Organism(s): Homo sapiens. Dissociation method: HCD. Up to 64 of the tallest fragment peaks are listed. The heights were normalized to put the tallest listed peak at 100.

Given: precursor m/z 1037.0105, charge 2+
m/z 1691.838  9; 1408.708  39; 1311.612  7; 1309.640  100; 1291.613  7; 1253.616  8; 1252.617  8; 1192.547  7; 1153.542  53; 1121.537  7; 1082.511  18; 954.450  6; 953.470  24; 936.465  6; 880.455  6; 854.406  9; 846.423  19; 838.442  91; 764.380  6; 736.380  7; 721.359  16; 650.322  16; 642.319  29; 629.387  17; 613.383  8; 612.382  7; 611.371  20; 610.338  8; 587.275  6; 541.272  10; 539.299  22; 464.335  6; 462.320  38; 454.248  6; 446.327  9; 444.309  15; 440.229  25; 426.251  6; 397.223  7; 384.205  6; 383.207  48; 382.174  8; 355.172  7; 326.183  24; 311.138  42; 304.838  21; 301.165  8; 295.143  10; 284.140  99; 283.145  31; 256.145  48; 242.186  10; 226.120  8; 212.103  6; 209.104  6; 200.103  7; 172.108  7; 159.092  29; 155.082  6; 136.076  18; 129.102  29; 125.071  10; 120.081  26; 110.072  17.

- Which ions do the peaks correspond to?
  y3+ +HAV (326.183); y4+ +A (397.223); y6+ +GS (541.272); y7+ +T (642.319); y9+ +PV (838.442); y10+ +D (953.470); y11+ +E (1082.511); y12+ +A (1153.542); y13+ +V (1252.617); y14+ +G (1309.640); y15+ +V (1408.708); y17+ +PW (1691.838); y17++ (846.423); b2+ +YF (311.138); b3+ +A (382.174); b6+ +PWV (764.380); y14-H2O+ (1291.613); a2+ (283.145); a6+ (736.380); AH internal (209.104); PW-CO internal (256.145); PW internal (284.140); PWV internal (383.207); PWVG internal (440.229); APWV internal (454.248); PWVGV internal (539.299); PWVGVA internal (610.338); imm H (110.072); imm F (120.081); imm Y (136.076); imm W (159.092); y13+ isotope (1253.616)

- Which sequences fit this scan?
  YFAPWVGVAEDPVTGSAHAV [99%]

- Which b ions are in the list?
  b2, b3 and b6.

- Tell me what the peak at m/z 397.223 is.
  For m/z 397.223, the assignment is y4+: the last 4 residues (AHAV), charge 1+.

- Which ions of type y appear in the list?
  y3, y4, y6, y7, y9, y10, y11, y12, y13, y14, y15 and y17.